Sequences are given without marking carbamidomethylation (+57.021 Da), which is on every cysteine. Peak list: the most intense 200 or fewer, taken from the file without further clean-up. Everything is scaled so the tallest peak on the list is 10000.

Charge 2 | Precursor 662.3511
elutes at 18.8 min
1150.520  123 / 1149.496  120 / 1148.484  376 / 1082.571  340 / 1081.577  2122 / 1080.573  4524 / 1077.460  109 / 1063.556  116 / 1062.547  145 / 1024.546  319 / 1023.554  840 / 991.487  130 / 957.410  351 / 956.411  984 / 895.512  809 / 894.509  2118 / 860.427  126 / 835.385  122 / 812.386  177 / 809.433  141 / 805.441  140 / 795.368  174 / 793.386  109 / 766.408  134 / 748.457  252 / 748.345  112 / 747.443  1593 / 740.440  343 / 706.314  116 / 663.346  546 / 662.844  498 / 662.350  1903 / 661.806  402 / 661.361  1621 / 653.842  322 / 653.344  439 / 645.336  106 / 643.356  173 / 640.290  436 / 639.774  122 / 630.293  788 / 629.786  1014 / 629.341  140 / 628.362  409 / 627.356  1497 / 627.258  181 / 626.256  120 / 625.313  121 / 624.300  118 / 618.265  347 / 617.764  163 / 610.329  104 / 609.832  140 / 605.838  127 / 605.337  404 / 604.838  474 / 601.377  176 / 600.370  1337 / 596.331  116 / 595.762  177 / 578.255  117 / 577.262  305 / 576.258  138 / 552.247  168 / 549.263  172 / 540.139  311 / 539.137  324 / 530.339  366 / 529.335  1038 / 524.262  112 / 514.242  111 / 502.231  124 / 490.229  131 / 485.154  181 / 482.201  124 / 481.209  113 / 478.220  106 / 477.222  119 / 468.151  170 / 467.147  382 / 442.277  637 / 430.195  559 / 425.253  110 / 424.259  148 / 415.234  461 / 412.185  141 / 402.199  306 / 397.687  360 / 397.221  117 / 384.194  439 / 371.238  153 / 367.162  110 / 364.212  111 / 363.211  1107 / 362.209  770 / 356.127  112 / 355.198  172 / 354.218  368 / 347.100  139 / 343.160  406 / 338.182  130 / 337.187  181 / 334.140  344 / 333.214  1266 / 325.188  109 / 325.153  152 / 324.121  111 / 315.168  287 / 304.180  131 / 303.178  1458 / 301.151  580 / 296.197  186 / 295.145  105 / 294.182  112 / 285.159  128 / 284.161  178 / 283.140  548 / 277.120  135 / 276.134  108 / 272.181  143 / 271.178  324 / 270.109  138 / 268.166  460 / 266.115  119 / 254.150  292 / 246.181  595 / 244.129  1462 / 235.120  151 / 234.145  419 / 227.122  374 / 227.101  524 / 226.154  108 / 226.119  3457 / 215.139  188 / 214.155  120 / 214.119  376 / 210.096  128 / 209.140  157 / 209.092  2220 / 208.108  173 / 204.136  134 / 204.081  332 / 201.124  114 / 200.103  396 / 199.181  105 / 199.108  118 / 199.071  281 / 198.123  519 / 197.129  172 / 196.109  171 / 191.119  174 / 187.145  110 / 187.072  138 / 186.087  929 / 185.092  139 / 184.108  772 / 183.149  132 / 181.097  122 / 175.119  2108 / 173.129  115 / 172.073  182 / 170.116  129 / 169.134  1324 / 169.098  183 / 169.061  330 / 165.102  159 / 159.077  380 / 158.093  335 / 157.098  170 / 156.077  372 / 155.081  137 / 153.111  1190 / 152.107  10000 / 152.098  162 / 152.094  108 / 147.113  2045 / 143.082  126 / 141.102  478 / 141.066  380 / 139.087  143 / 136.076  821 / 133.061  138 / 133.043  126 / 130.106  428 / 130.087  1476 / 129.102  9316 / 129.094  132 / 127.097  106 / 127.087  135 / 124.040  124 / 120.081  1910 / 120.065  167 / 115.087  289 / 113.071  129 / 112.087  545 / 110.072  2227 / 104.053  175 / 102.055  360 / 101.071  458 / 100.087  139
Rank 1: DKGEFFAK(cr)SVK - 99%
Modified residues: crotonylation on K8 | Precursor mass error: +0.4 ppm | Protein match: UPF0325 protein YaeH (yaeH, P62769) | Location: 37-47 | Organism: Escherichia coli | Neutral mass: 1322.688 Da
Interpreted peaks:
102.055,immonium E
120.081,immonium F
129.102,y1-H2O
130.087,y1-NH3
130.106,y1-H2O M+1
147.113,y1
226.119,b2-H2O
227.101,b2-NH3
227.122,b2-H2O M+1
244.129,b2
246.181,y2
283.140,b3-H2O
301.151,b3
315.168,internal KGE
333.214,y3
334.140,internal GEF
337.187,internal AK(cr)S-H2O
355.198,internal AK(cr)S
402.199,a4
412.185,b4-H2O
415.234,internal FAK(cr)
430.195,b4
481.209,internal GEFF
529.335,y4
530.339,y4 M+1
549.263,a5
577.262,b5
596.331,y10-NH3++
600.370,y5
601.377,y5 M+1
604.838,y10++
605.337,y10++ M+1
605.838,y10++ M+2
653.344,p-H2O++
653.842,p-H2O++ M+1
662.350,p++
706.314,b6-H2O
747.443,y6
795.368,b7
894.509,y7
895.512,y7 M+1
991.487,b8
1023.554,y8
1080.573,y9
1081.577,y9 M+1
1082.571,y9 M+2

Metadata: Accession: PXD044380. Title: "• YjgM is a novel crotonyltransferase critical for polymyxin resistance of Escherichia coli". Source organism: Escherichia coli. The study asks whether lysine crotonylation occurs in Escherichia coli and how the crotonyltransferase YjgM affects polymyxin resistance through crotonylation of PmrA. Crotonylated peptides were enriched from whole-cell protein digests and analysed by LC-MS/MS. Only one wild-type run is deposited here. Conditions of this sample: material: whole-cell protein; genotype: wild type; extract: crotonyl-lysine peptide enrichment. The digest was prepared with trypsin. Peptides were fragmented with HCD and the spectra were recorded on Q Exactive.